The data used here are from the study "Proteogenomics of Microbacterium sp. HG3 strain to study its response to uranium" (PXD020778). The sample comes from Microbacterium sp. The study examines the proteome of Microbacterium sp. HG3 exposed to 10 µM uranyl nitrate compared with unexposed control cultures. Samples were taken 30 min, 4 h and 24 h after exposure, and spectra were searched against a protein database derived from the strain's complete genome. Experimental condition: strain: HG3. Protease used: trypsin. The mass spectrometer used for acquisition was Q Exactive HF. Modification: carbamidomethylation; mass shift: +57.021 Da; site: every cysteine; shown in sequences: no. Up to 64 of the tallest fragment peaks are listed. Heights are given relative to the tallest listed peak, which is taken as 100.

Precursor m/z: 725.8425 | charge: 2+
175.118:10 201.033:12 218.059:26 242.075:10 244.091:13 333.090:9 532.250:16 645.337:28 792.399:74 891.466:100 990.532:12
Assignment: GCDQVVFLNENR
Match confidence: almost certain, 99%
Mods: only the fixed ones
Molecular formula: C60H95N19O21S
Monoisotopic mass: 1449.6671 Da
Mass error: +2.3 ppm
Intensity explained: 93%
Measured neutral mass: 1449.670 Da
Order taken from the database: G1-C2, N9-N11
Explained peaks:
891.466: y7
792.399: y6
645.337: y5
218.059: b2
532.250: y4
244.091: int. DQ
990.532: y8
175.118: y1
333.090: b3